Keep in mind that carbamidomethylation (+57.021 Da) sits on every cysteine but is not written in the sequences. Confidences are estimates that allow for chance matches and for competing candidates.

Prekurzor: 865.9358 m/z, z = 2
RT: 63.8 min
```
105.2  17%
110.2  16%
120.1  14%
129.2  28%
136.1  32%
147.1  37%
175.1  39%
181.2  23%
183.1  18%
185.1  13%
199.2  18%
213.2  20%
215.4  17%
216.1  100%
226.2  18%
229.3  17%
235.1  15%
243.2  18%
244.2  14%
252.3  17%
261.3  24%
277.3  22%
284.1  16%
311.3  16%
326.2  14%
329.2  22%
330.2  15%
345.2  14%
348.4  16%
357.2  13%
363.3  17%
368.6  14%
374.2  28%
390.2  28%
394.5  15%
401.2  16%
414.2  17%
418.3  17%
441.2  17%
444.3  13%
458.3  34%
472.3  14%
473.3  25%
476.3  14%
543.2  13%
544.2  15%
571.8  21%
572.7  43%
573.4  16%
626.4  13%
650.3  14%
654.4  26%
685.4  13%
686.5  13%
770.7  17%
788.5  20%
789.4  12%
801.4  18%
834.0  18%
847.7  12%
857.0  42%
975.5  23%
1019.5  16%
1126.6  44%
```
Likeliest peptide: SQIEM[+15.9949]PIDDNVVLNK
Est. probability: 0.99
Formula: C73H123N19O27S
Theoretical neutral mass: 1729.8557 Da
Matched intensity: 37%
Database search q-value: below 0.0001
Neutral mass: 1729.857 Da
Assignments:
y1-H2O	129.2
y1	147.1
b2-NH3	199.2
b2	216.1
y2-H2O	243.2
y2	261.3
b3-H2O	311.3
b3	329.2
y3	374.2
y7++	401.2
b4-NH3	441.2
b4	458.3
y4	473.3
b6-NH3	685.4
y7	801.4
precursor-H2O++	857.0
y10	1126.6

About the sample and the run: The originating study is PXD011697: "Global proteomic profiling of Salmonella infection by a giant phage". Taxonomy: Salmonella phage SPN3US. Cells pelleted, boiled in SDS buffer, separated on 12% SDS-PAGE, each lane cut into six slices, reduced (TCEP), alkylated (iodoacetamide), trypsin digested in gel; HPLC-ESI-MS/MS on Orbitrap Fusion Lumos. Peptides were produced with trypsin as the protease. Recorded on Orbitrap Fusion Lumos. Fragment tolerance: 0.5 m/z.